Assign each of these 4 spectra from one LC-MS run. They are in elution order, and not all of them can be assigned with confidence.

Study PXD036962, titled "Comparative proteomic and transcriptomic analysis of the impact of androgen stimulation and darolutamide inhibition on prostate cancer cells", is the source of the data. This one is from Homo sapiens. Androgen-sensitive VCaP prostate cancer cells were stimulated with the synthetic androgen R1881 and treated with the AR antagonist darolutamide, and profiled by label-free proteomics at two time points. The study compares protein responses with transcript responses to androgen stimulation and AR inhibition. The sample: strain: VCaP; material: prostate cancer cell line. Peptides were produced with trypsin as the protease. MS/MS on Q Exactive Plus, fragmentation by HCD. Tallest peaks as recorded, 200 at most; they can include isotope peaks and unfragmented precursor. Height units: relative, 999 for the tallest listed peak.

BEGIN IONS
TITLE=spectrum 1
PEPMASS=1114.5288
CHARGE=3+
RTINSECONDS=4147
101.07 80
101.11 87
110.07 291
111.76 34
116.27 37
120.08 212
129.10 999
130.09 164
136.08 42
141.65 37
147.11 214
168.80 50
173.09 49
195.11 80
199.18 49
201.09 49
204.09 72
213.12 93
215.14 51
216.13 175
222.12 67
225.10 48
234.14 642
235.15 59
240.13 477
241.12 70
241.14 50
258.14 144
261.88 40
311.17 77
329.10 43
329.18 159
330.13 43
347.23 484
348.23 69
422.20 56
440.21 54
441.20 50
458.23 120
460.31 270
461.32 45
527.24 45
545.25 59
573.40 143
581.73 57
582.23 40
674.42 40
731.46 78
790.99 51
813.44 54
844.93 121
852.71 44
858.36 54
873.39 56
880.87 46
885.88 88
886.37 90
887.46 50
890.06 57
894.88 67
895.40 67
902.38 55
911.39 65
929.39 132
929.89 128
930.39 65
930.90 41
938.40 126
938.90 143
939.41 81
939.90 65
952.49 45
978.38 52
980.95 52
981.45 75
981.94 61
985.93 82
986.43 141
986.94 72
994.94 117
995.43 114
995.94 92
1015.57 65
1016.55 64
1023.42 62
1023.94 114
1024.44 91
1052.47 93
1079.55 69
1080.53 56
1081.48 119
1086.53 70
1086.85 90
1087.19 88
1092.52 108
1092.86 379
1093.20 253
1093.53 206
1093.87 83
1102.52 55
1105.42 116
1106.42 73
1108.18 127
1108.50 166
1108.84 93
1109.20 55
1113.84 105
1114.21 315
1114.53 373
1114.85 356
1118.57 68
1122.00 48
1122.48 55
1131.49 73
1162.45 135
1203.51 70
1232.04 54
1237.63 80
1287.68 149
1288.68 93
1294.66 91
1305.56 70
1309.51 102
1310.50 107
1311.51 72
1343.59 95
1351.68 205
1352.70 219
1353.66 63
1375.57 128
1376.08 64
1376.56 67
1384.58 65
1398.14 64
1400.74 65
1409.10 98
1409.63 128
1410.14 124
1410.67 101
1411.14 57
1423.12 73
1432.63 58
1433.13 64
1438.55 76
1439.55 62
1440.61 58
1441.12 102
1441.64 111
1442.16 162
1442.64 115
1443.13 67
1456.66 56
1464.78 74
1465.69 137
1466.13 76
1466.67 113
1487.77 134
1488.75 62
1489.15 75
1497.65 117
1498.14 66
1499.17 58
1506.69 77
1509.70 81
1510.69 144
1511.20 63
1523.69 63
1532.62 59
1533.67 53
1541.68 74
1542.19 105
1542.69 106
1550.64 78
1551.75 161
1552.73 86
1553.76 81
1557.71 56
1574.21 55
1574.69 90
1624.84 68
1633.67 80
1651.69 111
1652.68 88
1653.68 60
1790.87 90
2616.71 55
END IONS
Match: no confident match

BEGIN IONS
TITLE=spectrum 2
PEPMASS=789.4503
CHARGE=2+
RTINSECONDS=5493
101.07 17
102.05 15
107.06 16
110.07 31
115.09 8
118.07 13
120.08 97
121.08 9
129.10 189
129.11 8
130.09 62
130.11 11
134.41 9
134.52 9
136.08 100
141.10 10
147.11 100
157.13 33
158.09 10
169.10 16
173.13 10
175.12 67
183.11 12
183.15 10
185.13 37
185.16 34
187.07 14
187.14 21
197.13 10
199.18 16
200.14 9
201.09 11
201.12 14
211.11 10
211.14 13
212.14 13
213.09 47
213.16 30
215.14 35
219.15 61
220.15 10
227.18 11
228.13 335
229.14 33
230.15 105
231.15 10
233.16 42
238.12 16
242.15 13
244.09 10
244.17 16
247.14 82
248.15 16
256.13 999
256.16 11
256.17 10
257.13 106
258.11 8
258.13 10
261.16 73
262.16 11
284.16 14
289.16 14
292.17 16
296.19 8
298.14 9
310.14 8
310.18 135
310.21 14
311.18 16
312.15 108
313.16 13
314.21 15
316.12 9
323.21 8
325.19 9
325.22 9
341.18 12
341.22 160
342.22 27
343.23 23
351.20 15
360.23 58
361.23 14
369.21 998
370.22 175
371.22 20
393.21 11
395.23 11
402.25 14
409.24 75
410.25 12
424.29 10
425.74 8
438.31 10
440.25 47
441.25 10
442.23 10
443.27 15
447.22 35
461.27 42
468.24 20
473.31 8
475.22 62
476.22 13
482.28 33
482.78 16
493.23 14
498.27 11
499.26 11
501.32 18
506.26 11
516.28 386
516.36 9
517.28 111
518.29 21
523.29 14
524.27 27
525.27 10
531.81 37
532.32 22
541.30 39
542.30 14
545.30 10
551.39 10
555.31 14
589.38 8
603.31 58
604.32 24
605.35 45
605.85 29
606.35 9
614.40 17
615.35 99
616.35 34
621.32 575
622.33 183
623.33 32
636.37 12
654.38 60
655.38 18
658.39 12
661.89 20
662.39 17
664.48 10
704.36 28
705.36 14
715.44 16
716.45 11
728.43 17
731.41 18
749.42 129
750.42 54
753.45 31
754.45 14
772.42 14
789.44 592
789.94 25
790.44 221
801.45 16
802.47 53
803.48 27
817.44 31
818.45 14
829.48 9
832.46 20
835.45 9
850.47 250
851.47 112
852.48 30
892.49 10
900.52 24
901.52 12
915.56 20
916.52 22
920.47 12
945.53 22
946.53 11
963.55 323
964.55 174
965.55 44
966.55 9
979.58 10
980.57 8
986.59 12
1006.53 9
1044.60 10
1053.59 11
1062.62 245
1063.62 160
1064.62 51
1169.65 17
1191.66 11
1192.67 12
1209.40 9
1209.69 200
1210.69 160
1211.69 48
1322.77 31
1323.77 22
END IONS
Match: [Formyl]-NILFVITKPDVYK
Estimated probability: 0.90
Precursor error: -0.3 ppm
Assignments:
ion	m/z
F immonium	120.08
F immonium M+1	121.08
y1-H2O	129.10
y1-NH3	130.09
y1-H2O M+1	130.11
Y immonium	136.08
y1	147.11
internal VI-CO	185.16
internal IT-CO	187.14
internal IT-H2O	197.13
internal IL-CO	199.18
internal TK-H2O	212.14
internal PD	213.09
internal VI	213.16
internal IT	215.14
internal FV-CO	219.15
internal FV-CO M+1	220.15
internal IL	227.18
a2	228.13
a2 M+1	229.14
internal TK	230.15
internal TK M+1	231.15
internal LF-CO	233.16
b2-H2O	238.12
internal FV	247.14
internal FV M+1	248.15
b2	256.13
b2 M+1	257.13
b2 M+2	258.13
internal LF	261.16
internal LF M+1	262.16
y2-H2O	292.17
internal VIT-H2O	296.19
y2	310.18
y2 M+1	311.18
internal PDV	312.15
internal PDV M+1	313.16
internal VIT	314.21
internal ITK-H2O	325.22
internal KPD	341.18
a3	341.22
a3 M+1	342.22
internal ITK	343.23
b3-H2O	351.20
internal LFV	360.23
internal LFV M+1	361.23
b3	369.21
b3 M+1	370.22
b3 M+2	371.22
y3	409.24
y3 M+1	410.25
y7^2	425.74
internal KPDV	440.25
internal KPDV M+1	441.25
internal TKPD	442.23
internal FVIT	461.27
internal ILFV	473.31
internal PDVY	475.22
internal PDVY M+1	476.22
y8^2	482.28
y8^2 M+1	482.78
b4-H2O	498.27
y4-H2O	506.26
b4	516.28
b4 M+1	517.28
b4 M+2	518.29
y4	524.27
y4 M+1	525.27
y9^2	531.81
y9^2 M+1	532.32
y5-H2O	603.31
y5-H2O M+1	604.32
y10^2	605.35
y10^2 M+1	605.85
y10^2 M+2	606.35
b5	615.35
b5 M+1	616.35
y5	621.32
y5 M+1	622.33
y5 M+2	623.33
y11^2	661.89
y11^2 M+1	662.39
b6	728.43
y6-H2O	731.41
y6	749.42
y6 M+1	750.42
precursor^2	789.44
precursor^2 M+1	789.94
b7	829.48
y7-H2O	832.46
y7	850.47
y7 M+1	851.47
y7 M+2	852.48
y8-H2O	945.53
y8-H2O M+1	946.53
y8	963.55
y8 M+1	964.55
y8 M+2	965.55
y8 M+3	966.55
y9-H2O	1044.60
y9	1062.62
y9 M+1	1063.62
y9 M+2	1064.62
b10	1169.65
y10	1209.69
y10 M+1	1210.69
y10 M+2	1211.69
y11	1322.77
y11 M+1	1323.77

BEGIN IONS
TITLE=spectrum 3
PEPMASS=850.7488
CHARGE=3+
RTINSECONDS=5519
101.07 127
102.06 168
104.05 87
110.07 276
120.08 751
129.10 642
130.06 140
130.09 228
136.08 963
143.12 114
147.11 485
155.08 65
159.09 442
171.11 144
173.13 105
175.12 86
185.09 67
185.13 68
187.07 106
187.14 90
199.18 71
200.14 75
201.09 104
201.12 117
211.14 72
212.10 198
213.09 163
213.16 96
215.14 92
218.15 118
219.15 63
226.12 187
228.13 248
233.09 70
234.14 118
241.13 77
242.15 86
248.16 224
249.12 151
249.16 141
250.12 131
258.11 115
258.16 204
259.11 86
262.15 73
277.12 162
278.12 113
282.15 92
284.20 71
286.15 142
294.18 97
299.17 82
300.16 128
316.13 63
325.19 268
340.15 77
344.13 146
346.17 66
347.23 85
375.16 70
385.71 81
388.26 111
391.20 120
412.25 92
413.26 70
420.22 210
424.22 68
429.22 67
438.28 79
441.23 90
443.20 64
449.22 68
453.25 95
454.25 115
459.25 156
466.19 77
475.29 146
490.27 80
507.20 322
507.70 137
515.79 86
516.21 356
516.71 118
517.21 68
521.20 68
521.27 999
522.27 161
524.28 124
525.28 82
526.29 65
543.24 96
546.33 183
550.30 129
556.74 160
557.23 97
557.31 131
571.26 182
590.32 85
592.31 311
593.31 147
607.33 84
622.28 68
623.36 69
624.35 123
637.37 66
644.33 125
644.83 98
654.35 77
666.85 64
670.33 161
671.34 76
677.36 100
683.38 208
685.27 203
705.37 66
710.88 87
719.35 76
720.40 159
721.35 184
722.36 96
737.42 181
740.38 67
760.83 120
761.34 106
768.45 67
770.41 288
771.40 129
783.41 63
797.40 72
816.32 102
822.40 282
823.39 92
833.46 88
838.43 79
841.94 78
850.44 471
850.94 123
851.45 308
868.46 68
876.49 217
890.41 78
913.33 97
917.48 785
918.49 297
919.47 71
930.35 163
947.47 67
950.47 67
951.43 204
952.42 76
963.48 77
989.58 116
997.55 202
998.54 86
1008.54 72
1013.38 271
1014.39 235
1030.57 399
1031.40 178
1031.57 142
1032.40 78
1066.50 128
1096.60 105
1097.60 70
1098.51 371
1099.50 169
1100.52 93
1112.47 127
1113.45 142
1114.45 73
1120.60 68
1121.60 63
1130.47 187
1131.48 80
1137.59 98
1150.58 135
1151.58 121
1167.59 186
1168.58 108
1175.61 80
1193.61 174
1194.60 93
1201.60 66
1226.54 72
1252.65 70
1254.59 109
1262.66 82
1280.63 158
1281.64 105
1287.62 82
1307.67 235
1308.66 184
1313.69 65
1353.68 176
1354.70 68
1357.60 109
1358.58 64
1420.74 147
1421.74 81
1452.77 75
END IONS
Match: EENKSD[Dehydrated]MNTVLNYIFSHAQVTK
Estimated probability: 0.35
Other contenders: EENKS[Dehydrated]DMNTVLNYIFSHAQVTK (prob. 0.20); E[Dehydrated]ENKSDMNTVLNYIFSHAQVTK (prob. 0.15); EE[Dehydrated]NKSDMNTVLNYIFSHAQVTK (prob. 0.15)
Protein's organism: Homo sapiens
Assignments (best match):
ion	m/z
Q immonium	101.07
a1	102.06
M immonium	104.05
H immonium	110.07
F immonium	120.08
y1-H2O	129.10
y1-NH3	130.09
Y immonium	136.08
y1	147.11
internal TV-CO	173.13
internal LN-CO	200.14
internal TV	201.12
internal VL	213.16
internal LN	228.13
y2	248.16
internal NY-CO	250.12
internal NY	278.12
internal AQV	299.17
y3	347.23
y7^2	385.71
internal LNY	391.20
internal FSHA	443.20
y8^2	459.25
y4	475.29
internal VLNY	490.27
b9-H2O^2	507.20
b9-H2O^2 M+1	507.70
y9^2	515.79
b9^2	516.21
b9^2 M+1	516.71
b9^2 M+2	517.21
y5	546.33
b10-H2O^2	556.74
b10-NH3^2	557.23
b11^2	622.28
y11^2	654.35
y6	683.38
b6	685.27
y12^2	710.88
b13^2	760.83
b13^2 M+1	761.34
y7	770.41
b7	816.32
b8-NH3	913.33
y8	917.48
y8 M+1	918.49
b8	930.35
b9-H2O	1013.38
b9-H2O M+1	1014.39
y9	1030.57
b9	1031.40
y9 M+1	1031.57
b9 M+1	1032.40
b10-H2O	1112.47
b10-NH3	1113.45
b10-NH3 M+1	1114.45
b10	1130.47
b10 M+1	1131.48
y20-H2O^2	1137.59
y10-H2O	1175.61
y10	1193.61
b11-NH3	1226.54
y11	1307.67
b12	1357.60
y12	1420.74
y12 M+1	1421.74

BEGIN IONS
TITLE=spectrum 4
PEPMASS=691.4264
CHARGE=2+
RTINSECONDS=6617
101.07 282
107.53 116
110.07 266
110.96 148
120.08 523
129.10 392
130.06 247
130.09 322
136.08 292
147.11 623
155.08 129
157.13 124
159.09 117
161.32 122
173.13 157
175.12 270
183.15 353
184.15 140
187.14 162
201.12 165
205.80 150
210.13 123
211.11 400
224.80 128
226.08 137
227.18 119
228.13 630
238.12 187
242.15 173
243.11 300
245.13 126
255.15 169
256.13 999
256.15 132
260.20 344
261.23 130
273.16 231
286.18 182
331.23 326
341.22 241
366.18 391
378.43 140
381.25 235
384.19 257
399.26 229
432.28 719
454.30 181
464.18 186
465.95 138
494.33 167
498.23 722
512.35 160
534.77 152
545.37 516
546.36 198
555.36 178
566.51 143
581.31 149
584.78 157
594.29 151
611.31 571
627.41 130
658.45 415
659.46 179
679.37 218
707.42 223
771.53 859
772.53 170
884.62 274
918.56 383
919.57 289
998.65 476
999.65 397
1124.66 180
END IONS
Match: [Formyl]-NLQNLLILTAIK
Estimated probability: 0.85
Precursor error: +3.0 ppm
Assignments:
ion	m/z
Q immonium	101.07
y1-H2O	129.10
y1-NH3	130.09
y1	147.11
internal LL	227.18
a2	228.13
b2-H2O	238.12
internal LQ	242.15
internal QN	243.11
b2	256.13
y2	260.20
internal LTA	286.18
y3	331.23
internal NLL	341.22
b3-H2O	366.18
b3	384.19
internal ILTA	399.26
y4	432.28
internal NLLI	454.30
b4	498.23
y5	545.37
y10-NH3^2	555.36
b5-NH3	594.29
b5	611.31
y6	658.45
y6 M+1	659.46
y7	771.53
y8	884.62
y9	998.65
y9 M+1	999.65